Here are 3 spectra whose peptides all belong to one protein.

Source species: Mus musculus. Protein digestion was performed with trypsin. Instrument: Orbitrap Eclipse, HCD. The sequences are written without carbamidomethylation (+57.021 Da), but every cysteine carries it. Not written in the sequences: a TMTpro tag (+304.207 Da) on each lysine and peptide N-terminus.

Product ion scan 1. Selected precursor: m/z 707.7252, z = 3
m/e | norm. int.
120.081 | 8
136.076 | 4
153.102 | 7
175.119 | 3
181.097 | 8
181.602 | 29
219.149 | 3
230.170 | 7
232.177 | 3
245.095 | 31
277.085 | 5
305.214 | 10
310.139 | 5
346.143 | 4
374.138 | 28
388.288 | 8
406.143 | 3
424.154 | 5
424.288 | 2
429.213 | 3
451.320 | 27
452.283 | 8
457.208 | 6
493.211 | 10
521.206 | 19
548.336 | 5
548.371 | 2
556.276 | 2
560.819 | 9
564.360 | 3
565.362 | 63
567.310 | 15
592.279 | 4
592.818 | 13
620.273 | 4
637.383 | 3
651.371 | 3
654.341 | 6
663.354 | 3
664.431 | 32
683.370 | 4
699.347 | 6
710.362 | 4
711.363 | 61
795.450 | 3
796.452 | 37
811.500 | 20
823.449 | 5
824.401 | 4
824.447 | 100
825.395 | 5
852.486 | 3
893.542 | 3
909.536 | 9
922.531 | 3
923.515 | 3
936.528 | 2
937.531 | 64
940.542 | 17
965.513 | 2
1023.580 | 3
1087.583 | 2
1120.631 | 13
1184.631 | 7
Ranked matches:
1) FDSGIIPM(+15.99)EFVNK (0.98)
Assigned peaks:
451.320	y(1)
565.362	y(2)
664.431	y(3)
811.500	y(4)
940.542	y(5)
1087.583	y(6)
1184.631	y(7)
592.818	y(7)(2+)
452.283	b(1)
567.310	b(2)
654.341	b(3)
711.363	b(4)
824.447	b(5)
937.531	b(6)
548.336	y(2)-17
922.531	y(5)-18
923.515	y(5)-17
1023.580	y(6)-64
1120.631	y(7)-64
560.819	y(7)-64(2+)
424.288	a(1)
683.370	a(4)
796.452	a(5)
909.536	a(6)
245.095	int(PM(+15.99))
277.085	int(M(+15.99)E)
374.138	int(PM(+15.99)E)
406.143	int(M(+15.99)EF-18)
424.154	int(M(+15.99)EF)
521.206	int(PM(+15.99)EF)
620.273	int(PM(+15.99)EFV)
120.081	Imm-F
305.214	cleaved tag

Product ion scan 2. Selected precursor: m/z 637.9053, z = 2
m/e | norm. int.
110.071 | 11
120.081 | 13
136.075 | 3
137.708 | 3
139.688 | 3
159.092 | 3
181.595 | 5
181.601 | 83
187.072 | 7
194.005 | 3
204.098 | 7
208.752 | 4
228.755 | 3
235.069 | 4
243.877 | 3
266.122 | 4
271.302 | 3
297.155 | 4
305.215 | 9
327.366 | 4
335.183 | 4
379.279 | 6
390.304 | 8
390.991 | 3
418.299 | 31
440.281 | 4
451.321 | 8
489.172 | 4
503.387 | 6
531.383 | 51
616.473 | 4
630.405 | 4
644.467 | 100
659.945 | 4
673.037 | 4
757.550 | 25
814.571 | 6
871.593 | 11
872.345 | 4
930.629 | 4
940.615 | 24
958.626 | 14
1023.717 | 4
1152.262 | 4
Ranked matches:
1) ILIIGGSIAN (0.99)
Assigned peaks:
204.098	y(2)
418.299	b(1)
531.383	b(2)
644.467	b(3)
757.550	b(4)
814.571	b(5)
871.593	b(6)
958.626	b(7)
187.072	y(2)-17
940.615	b(7)-18
390.304	a(1)
503.387	a(2)
616.473	a(3)
930.629	a(7)
305.215	cleaved tag

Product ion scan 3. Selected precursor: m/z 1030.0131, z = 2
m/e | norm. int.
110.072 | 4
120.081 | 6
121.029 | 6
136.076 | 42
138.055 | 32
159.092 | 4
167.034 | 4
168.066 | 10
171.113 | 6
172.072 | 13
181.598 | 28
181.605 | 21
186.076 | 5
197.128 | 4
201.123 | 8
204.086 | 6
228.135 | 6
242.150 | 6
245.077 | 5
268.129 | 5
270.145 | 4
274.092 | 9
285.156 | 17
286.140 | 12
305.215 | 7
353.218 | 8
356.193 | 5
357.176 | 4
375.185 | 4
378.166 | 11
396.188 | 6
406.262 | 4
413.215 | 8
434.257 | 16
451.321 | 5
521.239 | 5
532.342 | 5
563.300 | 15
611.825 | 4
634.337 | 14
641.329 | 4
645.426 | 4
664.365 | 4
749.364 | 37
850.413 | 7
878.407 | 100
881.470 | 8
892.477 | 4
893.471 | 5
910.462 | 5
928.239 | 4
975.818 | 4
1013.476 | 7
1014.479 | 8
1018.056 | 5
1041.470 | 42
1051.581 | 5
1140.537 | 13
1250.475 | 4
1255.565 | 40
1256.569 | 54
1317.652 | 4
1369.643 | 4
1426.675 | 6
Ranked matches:
1) EEADEYVDIGALNGIF (0.99)
Assigned peaks:
434.257	b(1)
563.300	b(2)
634.337	b(3)
749.364	b(4)
878.407	b(5)
1041.470	b(6)
1140.537	b(7)
1255.565	b(8)
406.262	a(1)
850.413	a(5)
1013.476	a(6)
171.113	int(IG)
172.072	int(NG)
228.135	int(LN)
242.150	int(IGA)
245.077	int(DE)
285.156	int(LNG)
286.140	int(DIG)
356.193	int(GALN)
357.176	int(DIGA)
378.166	int(YVD)
120.081	Imm-F
136.076	Imm-Y
305.215	cleaved tag
1014.479	a(6) 13C
1256.569	b(8) 13C

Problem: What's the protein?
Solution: ATP-citrate synthase (Acly, Q91V92).

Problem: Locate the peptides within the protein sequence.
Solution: ILIIGGSIAN (337-346), FDSGIIPMEFVNK (940-952), EEADEYVDIGALNGIF (1036-1051).

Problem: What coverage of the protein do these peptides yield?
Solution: The sequence coverage is 39 of 1091 residues, equal to 4%.